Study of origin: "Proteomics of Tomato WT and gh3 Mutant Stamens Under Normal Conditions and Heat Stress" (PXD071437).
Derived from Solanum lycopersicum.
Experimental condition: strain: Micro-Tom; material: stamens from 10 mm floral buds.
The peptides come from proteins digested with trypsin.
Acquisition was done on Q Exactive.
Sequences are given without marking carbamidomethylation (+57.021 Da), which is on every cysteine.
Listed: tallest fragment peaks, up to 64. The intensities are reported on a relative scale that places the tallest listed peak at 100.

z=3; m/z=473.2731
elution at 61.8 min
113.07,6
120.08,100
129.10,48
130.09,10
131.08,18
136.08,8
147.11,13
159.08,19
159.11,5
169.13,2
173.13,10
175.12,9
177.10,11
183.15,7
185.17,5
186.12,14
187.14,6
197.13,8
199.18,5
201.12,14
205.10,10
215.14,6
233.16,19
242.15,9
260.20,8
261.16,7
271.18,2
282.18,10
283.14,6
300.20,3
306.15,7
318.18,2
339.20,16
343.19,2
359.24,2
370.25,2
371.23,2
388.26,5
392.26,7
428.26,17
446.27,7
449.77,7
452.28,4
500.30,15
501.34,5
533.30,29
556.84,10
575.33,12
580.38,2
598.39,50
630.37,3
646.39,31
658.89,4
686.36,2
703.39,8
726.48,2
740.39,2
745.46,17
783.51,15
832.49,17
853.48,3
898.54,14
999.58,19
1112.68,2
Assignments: y1 147.11; y2 260.20; y3 388.26; y4 501.34; y5 598.39; y6 726.48; y7 783.51; y7 2+ 392.26; y8 898.54; y8 2+ 449.77; y9 999.58; y9 2+ 500.30; y10 2+ 556.84; y11 2+ 630.37; y12 2+ 658.89; b2 159.08; b3 306.15; y1-H2O 129.10; y1-NH3 130.09; y3-H2O 370.25; y3-NH3 371.23; a2 131.08; int(GF-CO) 177.10; int(GK) 186.12; int(LT-CO) 187.14; int(LT-H2O) 197.13; int(GF) 205.10; int(LT) 215.14; int(FL-CO) 233.16; int(IQ) 242.15; int(FL) 261.16; int(GFL) 318.18; int(PIQ) 339.20; int(PIQL) 452.28; imm F 120.08
Rank 1: TGFLTDGKPIQLK
Probability correct: 99%
PTMs: none
Mass error: -0.1 ppm
Backbone bonds with an ion: 12 of 12
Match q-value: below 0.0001
Probably mixed in: LSVLSSALR (2+, m/z 473.29): y1 175.12; b2 201.12; y3 359.24; y4 446.27; y5 533.30; y6 646.39; y7 745.46; y8 832.49